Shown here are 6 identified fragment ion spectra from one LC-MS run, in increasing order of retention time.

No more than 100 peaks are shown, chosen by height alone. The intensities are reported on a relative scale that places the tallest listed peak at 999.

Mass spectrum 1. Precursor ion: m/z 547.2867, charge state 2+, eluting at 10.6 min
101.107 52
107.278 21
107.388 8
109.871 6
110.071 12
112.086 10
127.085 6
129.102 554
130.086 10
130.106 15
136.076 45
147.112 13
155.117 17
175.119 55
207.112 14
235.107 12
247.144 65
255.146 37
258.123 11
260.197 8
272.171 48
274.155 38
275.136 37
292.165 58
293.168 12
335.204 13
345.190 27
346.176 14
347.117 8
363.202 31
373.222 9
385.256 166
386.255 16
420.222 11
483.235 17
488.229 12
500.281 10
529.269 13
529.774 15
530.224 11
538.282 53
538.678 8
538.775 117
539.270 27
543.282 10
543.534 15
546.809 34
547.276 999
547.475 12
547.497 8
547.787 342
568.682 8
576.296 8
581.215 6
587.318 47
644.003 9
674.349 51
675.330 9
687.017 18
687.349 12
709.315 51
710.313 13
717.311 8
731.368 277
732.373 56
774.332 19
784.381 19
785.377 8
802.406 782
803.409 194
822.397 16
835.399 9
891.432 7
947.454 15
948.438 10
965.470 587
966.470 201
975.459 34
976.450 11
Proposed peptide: KYAGSSDLPR - 0.99
Mass error: +2.3 ppm
Protein match: Small ribosomal subunit protein uS8 (rpsH, F0RF06)
Residues: 87-96
Order not fixed by the main ion series: none
Peak annotations: 175.119 = y1 +R, 272.171 = y2 +P, 385.256 = y3 +L, 500.281 = y4 +D, 587.318 = y5 +S, 674.349 = y6 +S, 731.368 = y7 +G, 802.406 = y8 +A, 965.470 = y9 +Y, 483.235 = y9²⁺, 292.165 = b2 +KY, 363.202 = b3 +A, 420.222 = b4 +G, 709.315 = b7 +SSD, 822.397 = b8 +L, 255.146 = y2-NH3, 947.454 = y9-H2O, 948.438 = y9-NH3, 274.155 = b2-H2O, 275.136 = b2-NH3, 345.190 = b3-H2O, 346.176 = b3-NH3, 101.107 = a1, 335.204 = a3, 538.282 = p-H2O²⁺, 538.775 = p-NH3²⁺, 207.112 = YA-CO internal, 235.107 = YA internal, 347.117 = GSSD internal, 112.086 = imm. R-NH3, 136.076 = imm. Y, 293.168 = b2 iso1, 710.313 = b7 iso1, 732.373 = y7 iso1, 803.409 = y8 iso1, 966.470 = y9 iso1

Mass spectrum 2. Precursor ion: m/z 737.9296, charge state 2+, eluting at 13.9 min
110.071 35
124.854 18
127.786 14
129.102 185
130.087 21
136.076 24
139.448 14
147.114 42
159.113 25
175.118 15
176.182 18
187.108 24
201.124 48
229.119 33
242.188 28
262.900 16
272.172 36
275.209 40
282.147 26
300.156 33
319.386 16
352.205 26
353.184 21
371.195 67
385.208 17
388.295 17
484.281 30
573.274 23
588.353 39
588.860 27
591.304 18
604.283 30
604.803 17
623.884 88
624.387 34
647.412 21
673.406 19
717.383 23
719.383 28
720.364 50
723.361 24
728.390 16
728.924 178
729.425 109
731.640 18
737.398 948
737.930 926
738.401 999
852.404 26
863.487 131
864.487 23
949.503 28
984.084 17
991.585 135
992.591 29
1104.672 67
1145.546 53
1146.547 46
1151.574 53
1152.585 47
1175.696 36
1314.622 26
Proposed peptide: EVAALKSEASTLKK - 0.99
Mass error: +3.0 ppm
Protein match: Peptidyl-prolyl cis-trans isomerase (Celly_1423, F0RHY6)
Residues: 28-41
Order not fixed by the main ion series: S7-E8, A9-T11
Peak annotations: 147.114 = y1 +K, 275.209 = y2 +K, 388.295 = y3 +L, 647.412 = y6 +AST, 863.487 = y8 +SE, 991.585 = y9 +K, 1104.672 = y10 +L, 1175.696 = y11 +A, 588.353 = y11²⁺, 623.884 = y12²⁺ +A, 673.406 = y13²⁺ +V, 229.119 = b2 +EV, 300.156 = b3 +A, 371.195 = b4 +A, 484.281 = b5 +L, 129.102 = y1-H2O, 130.087 = y1-NH3, 282.147 = b3-H2O, 353.184 = b4-H2O, 201.124 = a2, 728.924 = p-H2O²⁺, 737.930 = p²⁺, 242.188 = LK internal, 588.860 = y11²⁺ iso1, 624.387 = y12²⁺ iso1, 729.425 = p-H2O²⁺ iso1, 864.487 = y8 iso1, 992.591 = y9 iso1

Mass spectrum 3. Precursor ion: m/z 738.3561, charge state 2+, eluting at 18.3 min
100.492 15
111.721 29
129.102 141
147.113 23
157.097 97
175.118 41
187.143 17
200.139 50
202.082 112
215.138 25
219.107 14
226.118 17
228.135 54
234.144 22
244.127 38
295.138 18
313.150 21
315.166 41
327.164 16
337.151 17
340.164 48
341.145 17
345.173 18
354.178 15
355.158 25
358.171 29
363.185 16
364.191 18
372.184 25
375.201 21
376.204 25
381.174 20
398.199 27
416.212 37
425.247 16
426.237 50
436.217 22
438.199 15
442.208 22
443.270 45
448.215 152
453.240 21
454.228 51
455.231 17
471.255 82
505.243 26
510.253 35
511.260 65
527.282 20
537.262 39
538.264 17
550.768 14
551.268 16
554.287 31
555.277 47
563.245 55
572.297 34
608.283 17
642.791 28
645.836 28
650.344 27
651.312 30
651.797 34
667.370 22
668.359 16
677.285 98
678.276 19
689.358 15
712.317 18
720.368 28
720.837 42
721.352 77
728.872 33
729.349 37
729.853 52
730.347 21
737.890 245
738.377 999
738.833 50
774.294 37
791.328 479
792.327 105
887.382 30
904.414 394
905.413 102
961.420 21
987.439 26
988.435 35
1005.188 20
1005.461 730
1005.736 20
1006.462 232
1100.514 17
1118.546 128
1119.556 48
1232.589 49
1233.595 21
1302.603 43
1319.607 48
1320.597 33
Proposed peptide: GVSNLTINNDGSER - 0.90
Mass error: -2.4 ppm
Protein match: Bacterial membrane protein YfhO (Celly_2726, F0RAI0)
Residues: 254-267
Order not fixed by the main ion series: G1-V2, G11-E13
Peak annotations: 175.118 = y1 +R, 448.215 = y4 +GSE, 563.245 = y5 +D, 677.285 = y6 +N, 791.328 = y7 +N, 904.414 = y8 +I, 1005.461 = y9 +T, 1118.546 = y10 +L, 1232.589 = y11 +N, 1319.607 = y12 +S, 157.097 = b2 +GV, 244.127 = b3 +S, 358.171 = b4 +N, 471.255 = b5 +L, 572.297 = b6 +T, 774.294 = y7-NH3, 887.382 = y8-NH3, 987.439 = y9-H2O, 988.435 = y9-NH3, 1100.514 = y10-H2O, 550.768 = y10-H2O²⁺, 551.268 = y10-NH3²⁺, 608.283 = y11-NH3²⁺, 1302.603 = y12-NH3, 651.312 = y12-H2O²⁺, 651.797 = y12-NH3²⁺, 226.118 = b3-H2O, 340.164 = b4-H2O, 341.145 = b4-NH3, 453.240 = b5-H2O, 454.228 = b5-NH3, 554.287 = b6-H2O, 555.277 = b6-NH3, 667.370 = b7-H2O, 668.359 = b7-NH3, 129.102 = a2, 729.349 = p-H2O²⁺, 729.853 = p-NH3²⁺, 187.143 = LT-CO internal, 200.139 = NL-CO internal, 202.082 = SN internal, 215.138 = LT internal, 228.135 = NL internal, 315.166 = SNL internal, 416.212 = SNLT internal, 455.231 = b5-NH3 iso1, 792.327 = y7 iso1, 905.413 = y8 iso1, 1006.462 = y9 iso1, 1119.556 = y10 iso1, 1233.595 = y11 iso1

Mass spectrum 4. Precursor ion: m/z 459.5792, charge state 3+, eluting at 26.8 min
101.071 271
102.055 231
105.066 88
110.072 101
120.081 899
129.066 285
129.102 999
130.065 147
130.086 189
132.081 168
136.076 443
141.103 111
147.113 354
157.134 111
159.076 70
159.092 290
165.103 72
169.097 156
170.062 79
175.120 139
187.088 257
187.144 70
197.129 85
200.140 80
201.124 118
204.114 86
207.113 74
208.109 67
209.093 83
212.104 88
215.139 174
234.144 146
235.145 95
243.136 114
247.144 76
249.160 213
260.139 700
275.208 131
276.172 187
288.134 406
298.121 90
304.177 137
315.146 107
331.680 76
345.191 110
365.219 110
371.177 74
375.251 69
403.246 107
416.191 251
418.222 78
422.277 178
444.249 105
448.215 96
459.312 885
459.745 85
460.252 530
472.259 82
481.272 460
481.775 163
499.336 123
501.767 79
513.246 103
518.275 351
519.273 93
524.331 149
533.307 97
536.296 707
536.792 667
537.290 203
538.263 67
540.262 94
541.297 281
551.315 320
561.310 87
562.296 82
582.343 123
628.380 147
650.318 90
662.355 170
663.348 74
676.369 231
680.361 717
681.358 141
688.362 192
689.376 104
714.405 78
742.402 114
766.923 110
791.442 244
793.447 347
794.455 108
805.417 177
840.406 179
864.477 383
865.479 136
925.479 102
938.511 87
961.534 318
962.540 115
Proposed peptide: TWQPAIEEFKK - 0.99
Mass error: +1.6 ppm
Protein match: Uncharacterized conserved protein UCP016719 (Celly_2202, F0RFP8)
Residues: 392-402
Order not fixed by the main ion series: T1-W2
Peak annotations: 147.113 = y1 +K, 275.208 = y2 +K, 422.277 = y3 +F, 551.315 = y4 +E, 680.361 = y5 +E, 793.447 = y6 +I, 864.477 = y7 +A, 961.534 = y8 +P, 481.272 = y8²⁺, 288.134 = b2 +TW, 416.191 = b3 +Q, 513.246 = b4 +P, 129.102 = y1-H2O, 130.086 = y1-NH3, 533.307 = y4-H2O, 662.355 = y5-H2O, 331.680 = y5-H2O²⁺, 536.296 = y9-H2O²⁺, 260.139 = a2, 141.103 = PA-CO internal, 169.097 = PA internal, 215.139 = IE-CO internal, 243.136 = IE internal, 276.172 = FK internal, 315.146 = WQ internal, 101.071 = imm. Q, 102.055 = imm. E, 120.081 = imm. F, 159.092 = imm. W, 481.775 = y8²⁺ iso1, 794.455 = y6 iso1, 865.479 = y7 iso1, 962.540 = y8 iso1
Probably co-isolated: ASFNRPNLFYEVRPK [z=4] - 159.076 = b2, 499.336 = y4, 628.380 = y5, 791.442 = y6, 938.511 = y7

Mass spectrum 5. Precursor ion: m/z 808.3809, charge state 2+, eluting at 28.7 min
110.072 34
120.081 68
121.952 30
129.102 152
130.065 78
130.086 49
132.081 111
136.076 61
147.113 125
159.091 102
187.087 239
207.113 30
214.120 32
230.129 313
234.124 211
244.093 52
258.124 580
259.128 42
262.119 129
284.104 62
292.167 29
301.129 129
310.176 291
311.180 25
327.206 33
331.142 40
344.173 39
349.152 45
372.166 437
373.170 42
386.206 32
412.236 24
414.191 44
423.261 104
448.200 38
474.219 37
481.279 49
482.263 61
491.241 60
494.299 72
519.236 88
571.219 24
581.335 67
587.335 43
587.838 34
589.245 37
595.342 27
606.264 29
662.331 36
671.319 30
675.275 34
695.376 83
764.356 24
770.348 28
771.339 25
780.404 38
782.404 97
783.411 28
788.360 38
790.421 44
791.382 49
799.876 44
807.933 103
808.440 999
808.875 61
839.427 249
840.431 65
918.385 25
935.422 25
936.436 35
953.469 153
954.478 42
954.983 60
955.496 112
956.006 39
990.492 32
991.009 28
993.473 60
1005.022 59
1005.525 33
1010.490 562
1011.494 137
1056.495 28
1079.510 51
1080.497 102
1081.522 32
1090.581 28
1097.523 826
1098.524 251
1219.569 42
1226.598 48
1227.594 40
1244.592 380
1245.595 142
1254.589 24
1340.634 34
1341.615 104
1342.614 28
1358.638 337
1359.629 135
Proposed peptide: AWNFSGNGSNSAIYK - 0.99
Mass error: +2.8 ppm
Protein match: Glycosyl hydrolase BNR repeat-containing protein (Celly_1400, F0RHW3)
Residues: 227-241
Order not fixed by the main ion series: A1-W2
Peak annotations: 147.113 = y1 +K, 310.176 = y2 +Y, 423.261 = y3 +I, 494.299 = y4 +A, 581.335 = y5 +S, 695.376 = y6 +N, 782.404 = y7 +S, 839.427 = y8 +G, 953.469 = y9 +N, 1010.490 = y10 +G, 1097.523 = y11 +S, 1244.592 = y12 +F, 1358.638 = y13 +N, 258.124 = b2 +AW, 372.166 = b3 +N, 519.236 = b4 +F, 606.264 = b5 +S, 129.102 = y1-H2O, 130.086 = y1-NH3, 292.167 = y2-H2O, 936.436 = y9-NH3, 993.473 = y10-NH3, 1079.510 = y11-H2O, 1080.497 = y11-NH3, 1340.634 = y13-H2O, 1341.615 = y13-NH3, 589.245 = b5-NH3, 230.129 = a2, 344.173 = a3, 491.241 = a4, 234.124 = NF-CO internal, 262.119 = NF internal, 301.129 = WN internal, 331.142 = NFS-H2O internal, 349.152 = NFS internal, 386.206 = NSAI internal, 448.200 = WNF internal, 120.081 = imm. F, 136.076 = imm. Y, 159.091 = imm. W, 259.128 = b2 iso1, 311.180 = y2 iso1, 373.170 = b3 iso1, 783.411 = y7 iso1, 840.431 = y8 iso1, 954.478 = y9 iso1, 1011.494 = y10 iso1, 1098.524 = y11 iso1, 1245.595 = y12 iso1, 1342.614 = y13-NH3 iso1

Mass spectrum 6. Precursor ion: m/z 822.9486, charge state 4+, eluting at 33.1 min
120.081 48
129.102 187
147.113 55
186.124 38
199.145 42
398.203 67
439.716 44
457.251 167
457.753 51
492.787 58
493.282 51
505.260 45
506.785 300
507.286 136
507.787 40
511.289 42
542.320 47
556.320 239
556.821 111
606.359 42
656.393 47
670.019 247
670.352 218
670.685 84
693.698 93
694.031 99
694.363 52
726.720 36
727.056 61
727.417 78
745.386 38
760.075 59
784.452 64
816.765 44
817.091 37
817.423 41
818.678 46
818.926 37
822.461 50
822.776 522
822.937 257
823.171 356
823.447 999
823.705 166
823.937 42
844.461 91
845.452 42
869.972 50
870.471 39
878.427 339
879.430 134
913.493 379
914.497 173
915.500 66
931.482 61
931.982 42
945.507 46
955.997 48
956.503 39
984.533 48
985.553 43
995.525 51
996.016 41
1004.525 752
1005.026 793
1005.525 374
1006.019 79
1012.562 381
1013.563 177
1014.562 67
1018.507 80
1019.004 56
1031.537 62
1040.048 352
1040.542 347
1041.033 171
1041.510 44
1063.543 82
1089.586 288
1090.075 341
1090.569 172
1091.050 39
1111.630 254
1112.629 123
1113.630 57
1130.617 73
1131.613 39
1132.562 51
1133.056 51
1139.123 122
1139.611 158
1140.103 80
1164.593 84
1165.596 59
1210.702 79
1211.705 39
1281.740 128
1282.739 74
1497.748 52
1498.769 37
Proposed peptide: LRVGVMAGEVVVAPGDKISFVTGKPFEGTAEK - 0.99
Mass error: +2.0 ppm
Protein match: Pyruvate kinase (Celly_1256, F0RGQ5)
Residues: 75-106
Order not fixed by the main ion series: L1-M6, A7-G8, G15-D16, K17-I18, S19-V21, G23-K24, P25-E27, G28-E31
Peak annotations: 147.113 = y1 +K, 505.260 = y5, 878.427 = y8 +PFE, 439.716 = y8²⁺, 1063.543 = y10 +GK, 1164.593 = y11 +T, 1497.748 = y14 +SFV, 869.972 = y16²⁺ +KI, 955.997 = y18²⁺ +GD, 1004.525 = y19²⁺ +P, 670.019 = y19³⁺, 1040.048 = y20²⁺ +A, 693.698 = y20³⁺, 1089.586 = y21²⁺ +V, 726.720 = y21³⁺, 1139.123 = y22²⁺ +V, 656.393 = b6, 784.452 = b8 +AG, 913.493 = b9 +E, 457.251 = b9²⁺, 1012.562 = b10 +V, 506.785 = b10²⁺, 1111.630 = b11 +V, 556.320 = b11²⁺, 1210.702 = b12 +V, 1281.740 = b13 +A, 129.102 = y1-H2O, 1031.537 = y20-NH3²⁺, 995.525 = b10-NH3, 186.124 = GK internal, 199.145 = VV internal, 398.203 = PGDK internal, 511.289 = PGDKI internal, 120.081 = imm. F, 457.753 = b9²⁺ iso1, 507.286 = b10²⁺ iso1, 507.787 = b10²⁺ iso2, 556.821 = b11²⁺ iso1, 670.352 = y19³⁺ iso1, 670.685 = y19³⁺ iso2, 694.031 = y20³⁺ iso1, 694.363 = y20³⁺ iso2, 727.056 = y21³⁺ iso1, 870.471 = y16²⁺ iso1, 879.430 = y8 iso1, 914.497 = b9 iso1, 915.500 = b9 iso2, 956.503 = y18²⁺ iso1, 1005.026 = y19²⁺ iso1, 1005.525 = y19²⁺ iso2, 1006.019 = y19²⁺ iso3, 1013.563 = b10 iso1, 1014.562 = b10 iso2, 1040.542 = y20²⁺ iso1, 1112.629 = b11 iso1, 1113.630 = b11 iso2, 1165.596 = y11 iso1, 1211.705 = b12 iso1, 1282.739 = b13 iso1

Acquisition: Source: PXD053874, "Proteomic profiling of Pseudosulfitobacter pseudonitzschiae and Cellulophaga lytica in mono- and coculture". The study covers Cellulophaga lytica and Pseudosulfitobacter pseudonitzschiae. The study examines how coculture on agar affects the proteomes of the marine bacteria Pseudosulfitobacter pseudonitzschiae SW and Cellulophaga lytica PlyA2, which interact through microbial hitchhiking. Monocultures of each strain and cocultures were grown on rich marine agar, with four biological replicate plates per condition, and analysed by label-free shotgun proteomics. Sample conditions: material: cells from agar colonies; medium: RMAR agar (1.2% agar). Enzyme used for proteolysis: trypsin. Mass spectrometer: Orbitrap Exploris 480. Fragmentation method: HCD.